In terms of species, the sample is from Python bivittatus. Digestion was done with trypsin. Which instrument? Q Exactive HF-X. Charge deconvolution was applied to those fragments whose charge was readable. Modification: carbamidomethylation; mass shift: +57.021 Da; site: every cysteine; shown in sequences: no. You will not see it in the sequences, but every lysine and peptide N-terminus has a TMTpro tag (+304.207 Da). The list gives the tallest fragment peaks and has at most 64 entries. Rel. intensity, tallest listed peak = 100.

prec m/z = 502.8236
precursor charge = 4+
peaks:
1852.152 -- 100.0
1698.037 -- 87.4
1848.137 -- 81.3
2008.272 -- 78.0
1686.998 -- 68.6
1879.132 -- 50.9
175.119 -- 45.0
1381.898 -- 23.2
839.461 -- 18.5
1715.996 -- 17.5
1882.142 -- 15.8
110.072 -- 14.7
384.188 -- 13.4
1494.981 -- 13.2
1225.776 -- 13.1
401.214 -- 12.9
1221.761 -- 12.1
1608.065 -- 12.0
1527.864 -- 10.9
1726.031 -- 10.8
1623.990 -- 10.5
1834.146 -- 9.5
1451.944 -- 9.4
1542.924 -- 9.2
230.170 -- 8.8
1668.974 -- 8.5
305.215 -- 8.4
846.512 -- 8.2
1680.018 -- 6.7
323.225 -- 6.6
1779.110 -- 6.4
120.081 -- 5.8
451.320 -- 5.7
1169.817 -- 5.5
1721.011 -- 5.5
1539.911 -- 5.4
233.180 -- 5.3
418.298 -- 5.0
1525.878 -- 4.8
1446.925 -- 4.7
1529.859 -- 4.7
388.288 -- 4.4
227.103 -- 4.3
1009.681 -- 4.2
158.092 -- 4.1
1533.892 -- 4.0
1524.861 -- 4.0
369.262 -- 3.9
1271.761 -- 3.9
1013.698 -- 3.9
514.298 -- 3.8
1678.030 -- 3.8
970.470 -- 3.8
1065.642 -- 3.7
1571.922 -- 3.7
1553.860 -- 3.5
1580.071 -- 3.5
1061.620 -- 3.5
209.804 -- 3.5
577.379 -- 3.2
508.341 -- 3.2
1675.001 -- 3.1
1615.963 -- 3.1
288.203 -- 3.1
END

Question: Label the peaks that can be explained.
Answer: 175.119 -> y_1, 401.214 -> y_3, 514.298 -> y_4, 839.461 -> y_7, 1271.761 -> y_8, 369.262 -> b_1++, 1169.817 -> b_2, 1381.898 -> b_4, 1494.981 -> b_5, 1608.065 -> b_6, 1834.146 -> b_8, 158.092 -> y_1-NH3, 384.188 -> y_3-NH3, 1580.071 -> a_6, 2008.272 -> prec, 305.215 -> intact tag

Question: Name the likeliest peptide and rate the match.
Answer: KKPDLLPER
How sure: very high

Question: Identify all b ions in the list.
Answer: b1, b2, b4, b5, b6 and b8.